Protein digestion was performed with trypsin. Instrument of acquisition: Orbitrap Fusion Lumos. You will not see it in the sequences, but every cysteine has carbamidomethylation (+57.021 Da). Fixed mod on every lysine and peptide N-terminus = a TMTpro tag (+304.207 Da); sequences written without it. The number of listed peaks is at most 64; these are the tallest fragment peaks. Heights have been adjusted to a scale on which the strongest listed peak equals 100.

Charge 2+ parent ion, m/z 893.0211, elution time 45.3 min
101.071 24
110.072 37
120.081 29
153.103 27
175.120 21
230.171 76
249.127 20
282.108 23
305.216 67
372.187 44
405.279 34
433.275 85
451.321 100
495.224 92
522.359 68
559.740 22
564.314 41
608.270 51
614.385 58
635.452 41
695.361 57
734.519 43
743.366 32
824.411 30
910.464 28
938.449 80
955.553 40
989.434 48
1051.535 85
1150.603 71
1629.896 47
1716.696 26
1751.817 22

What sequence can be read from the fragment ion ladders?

The 2+ precursor ion, m/z 893.0211, has neutral mass 1784.028 Da.

Series: y; read from: C-terminus; start: water plus a proton (19.018):
y1 451.321: +432.303 = K(+304.21)
y2 522.359: +71.038 = A
y3 635.452: +113.093 = L/I
y4 734.519: +99.067 = V
What remains between the final y ion and the whole peptide (MH+)? 1050.52 = an unresolved gap

b ladder, read from the N-terminal end, beginning with a proton (1.007):
b1 433.275: +432.268 = Q with the terminal +304.21
b2 564.314: +131.039 = M
b3 695.361: +131.047 = M
b4 824.411: +129.050 = E
b5 938.449: +114.038 = N
b6 1051.535: +113.086 = L/I
b7 1150.603: +99.068 = V
Taking water and the last b ion from MH+ leaves 616.42 = an unresolved gap

Peptide match QMMENLVIAK; calc. mass 1784.019 Da. Note that the steps do not separate L from I.

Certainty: 0.99
Peak labels: 101.071: Q immonium; 305.216: whole tag; 405.279: a1; 433.275: b1; 451.321: y1; 522.359: y2; 564.314: b2; 635.452: y3; 695.361: b3; 734.519: y4; 824.411: b4; 938.449: b5; 1051.535: b6; 1150.603: b7